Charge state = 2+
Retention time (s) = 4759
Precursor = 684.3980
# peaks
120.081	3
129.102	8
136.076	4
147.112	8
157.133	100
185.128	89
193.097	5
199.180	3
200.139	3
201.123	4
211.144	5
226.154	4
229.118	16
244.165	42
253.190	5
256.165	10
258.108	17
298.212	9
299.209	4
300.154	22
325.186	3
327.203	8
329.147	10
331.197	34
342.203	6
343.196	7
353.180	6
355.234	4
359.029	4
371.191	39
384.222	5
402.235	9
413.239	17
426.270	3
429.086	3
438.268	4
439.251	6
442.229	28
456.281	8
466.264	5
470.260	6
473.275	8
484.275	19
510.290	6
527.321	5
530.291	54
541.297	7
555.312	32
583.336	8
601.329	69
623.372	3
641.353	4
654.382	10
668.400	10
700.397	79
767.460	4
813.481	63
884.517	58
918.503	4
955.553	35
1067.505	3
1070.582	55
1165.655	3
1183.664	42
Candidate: AILDAALVAGAASPK
Assignment confidence: secure
Close rivals: none found
Mass error: -0.4 ppm
Explained intensity: 86%
Backbone bonds with an ion: 13 of 14
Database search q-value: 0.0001
Order not fixed by the main ion series: A1-I2
Fragment assignments: 157.133 = a2; 185.128 = b2; 700.397 = y8; 601.329 = y7; 813.481 = y9; 884.517 = y10; 1070.582 = y12; 530.291 = y6; 1183.664 = y13; 244.165 = y2; 371.191 = int. LDAA; 955.553 = y11; 331.197 = y3; 555.312 = b6; 300.154 = int. LDA; 484.275 = b5; 413.239 = b4; 258.108 = int. DAA; 229.118 = int. LD; 256.165 = int. AAL; 668.400 = b7; 298.212 = b3; 402.235 = y4; 147.112 = y1; 456.281 = a5; 129.102 = y1-H2O; 583.336 = y13-H2O++; 473.275 = y5; 342.203 = int. ILD; 466.264 = b5-H2O; 384.222 = y4-H2O; 527.321 = a6; 201.123 = int. LD-CO; 226.154 = y2-H2O; 355.234 = int. AALV; 767.460 = b8; 1165.655 = y13-H2O

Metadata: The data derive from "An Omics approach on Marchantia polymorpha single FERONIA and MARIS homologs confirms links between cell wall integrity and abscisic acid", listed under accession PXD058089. Sample species: Marchantia polymorpha. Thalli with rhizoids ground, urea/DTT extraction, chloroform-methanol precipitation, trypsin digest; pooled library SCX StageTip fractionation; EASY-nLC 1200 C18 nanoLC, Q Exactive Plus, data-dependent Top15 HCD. Experimental condition: run type: fraction series; material: thallus with rhizoids; pooled conditions: Tak-1, Tak-2, Mpfer-1, Mpmri-1; extract: strong cation exchange fractionation; fraction: SCX fraction 5. enzyme=trypsin. Fragmentation by HCD; spectra measured on Q Exactive Plus.